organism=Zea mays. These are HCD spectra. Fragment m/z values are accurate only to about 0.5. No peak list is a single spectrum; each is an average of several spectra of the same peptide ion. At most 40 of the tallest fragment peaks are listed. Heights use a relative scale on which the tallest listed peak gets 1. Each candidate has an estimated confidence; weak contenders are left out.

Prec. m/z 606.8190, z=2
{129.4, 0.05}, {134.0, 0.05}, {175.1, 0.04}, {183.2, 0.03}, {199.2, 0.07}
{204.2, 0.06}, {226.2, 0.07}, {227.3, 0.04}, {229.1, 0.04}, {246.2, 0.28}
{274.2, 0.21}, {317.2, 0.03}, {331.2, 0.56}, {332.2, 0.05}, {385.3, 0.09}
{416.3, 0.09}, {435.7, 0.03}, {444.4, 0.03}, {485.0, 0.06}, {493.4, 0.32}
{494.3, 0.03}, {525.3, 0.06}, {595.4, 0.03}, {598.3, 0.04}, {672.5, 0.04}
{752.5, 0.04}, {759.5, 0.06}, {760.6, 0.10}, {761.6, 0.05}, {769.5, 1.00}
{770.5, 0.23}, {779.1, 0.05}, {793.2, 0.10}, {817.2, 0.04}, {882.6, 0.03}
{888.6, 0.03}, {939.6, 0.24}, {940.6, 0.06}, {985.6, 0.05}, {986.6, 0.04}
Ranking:
1. C[+57.0215]LGIPFHNVR 99%
Modified residues: carbamidomethylation on C1 | Molecular formula: C54H85N17O13S | Monoisotopic mass: 1211.6233 Da | Bond coverage: 6 of 9 | Organism: Zea mays | Order taken from the database: C1-L2, H7-V9
Annotated peaks: 175.1: y1+, 246.2: a2+, 274.2: b2+ or y2+, 331.2: b3+, 385.3: y6++, 416.3: a4+, 444.4: b4+, 525.3: y4+, 672.5: y5+, 752.5: y6-NH3+, 769.5: y6+, 770.5: y6+ isotope, 882.6: y7+, 939.6: y8+, 940.6: y8+ isotope